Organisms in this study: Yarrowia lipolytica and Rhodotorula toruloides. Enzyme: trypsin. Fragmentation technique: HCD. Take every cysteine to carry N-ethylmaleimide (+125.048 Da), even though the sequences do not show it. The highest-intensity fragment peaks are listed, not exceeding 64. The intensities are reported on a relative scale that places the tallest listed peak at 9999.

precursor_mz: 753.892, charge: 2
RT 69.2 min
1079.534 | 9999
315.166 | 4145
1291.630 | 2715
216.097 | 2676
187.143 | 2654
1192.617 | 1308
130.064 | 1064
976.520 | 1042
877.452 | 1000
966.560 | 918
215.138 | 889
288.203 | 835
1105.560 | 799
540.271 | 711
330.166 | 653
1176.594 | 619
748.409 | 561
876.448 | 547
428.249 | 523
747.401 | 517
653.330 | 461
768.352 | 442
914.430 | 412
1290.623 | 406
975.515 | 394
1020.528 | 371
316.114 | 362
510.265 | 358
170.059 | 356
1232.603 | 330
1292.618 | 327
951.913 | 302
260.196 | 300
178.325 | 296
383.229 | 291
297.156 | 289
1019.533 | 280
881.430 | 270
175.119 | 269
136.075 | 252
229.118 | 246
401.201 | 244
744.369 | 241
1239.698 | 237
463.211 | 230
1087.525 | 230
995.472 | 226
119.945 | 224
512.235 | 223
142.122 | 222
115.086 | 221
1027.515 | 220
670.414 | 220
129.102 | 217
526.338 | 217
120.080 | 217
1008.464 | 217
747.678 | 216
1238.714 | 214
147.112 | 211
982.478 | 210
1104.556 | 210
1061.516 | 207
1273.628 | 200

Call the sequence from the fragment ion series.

The neutral mass is 1505.769 Da for the 2+ precursor at m/z 753.892.

y-ion ladder, read starting at the C-terminus, from H2O plus a proton (19.018):
y1 175.119: +156.101 = R
y2 288.203: +113.084 = L/I
y ion 653.330: +365.127 = tentatively C(+125.05) + H, order unknown
y ion 768.352: +115.022 = D
y ion 881.430: +113.078 = L/I
y ion 982.478: +101.048 = T
y ion 1079.534: +97.056 = P
y ion 1192.617: +113.083 = L/I
Delta mass, final y ion to intact peptide (MH+): 314.16 = tentatively K + W, order unknown

Stepping through the b ions from the N-terminus, beginning from a proton (1.007):
b2 216.097: +215.090 = tentatively N + T, or Q + S, order unknown
b3 315.166: +99.069 = V
b4 428.249: +113.083 = L/I
b ion 1104.556: +676.307 = an unread stretch
Last b ion to whole peptide (MH+, less water): 384.21 = an unread stretch

The complement of y 653.330 lies 250.10 from b 1104.556: tentatively S + Y, order unknown
The complement of y 288.203 lies 115.03 from b 1104.556: D

That gives [215.090 Da]VLPTLD[250.10 Da]DLR; these steps do not settle the rest. L stands for leucine or isoleucine, which have the same mass.

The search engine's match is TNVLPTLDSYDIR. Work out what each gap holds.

The gap of 215.090 is TN, calculated 215.091.
The gap of 250.10 is SY, calculated 250.095.
The peptide's calculated mass is 1505.773 Da.

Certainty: 0.99
Labelled peaks:
| m/z | ion |
|---|---|
| 175.119 | y1 |
| 288.203 | y2 |
| 653.330 | y5 |
| 768.352 | y6 |
| 881.430 | y7 |
| 982.478 | y8 |
| 1079.534 | y9 |
| 540.271 | y9++ |
| 1192.617 | y10 |
| 216.097 | b2 |
| 315.166 | b3 |
| 428.249 | b4 |
| 1104.556 | b10 |
| 1061.516 | y9-H2O |
| 297.156 | b3-H2O |
| 1087.525 | b10-NH3 |
| 229.118 | int LD |
| 136.075 | imm(Y) |
Probably mixed in: TIDAEVEGEMAVLK, charge 2, m/z 752.88; its peaks: y1 147.112, b2 215.138, y2 260.196, b3 330.166, b4 401.201, y7 747.401, y8 876.448, y9 975.515, y12 1290.623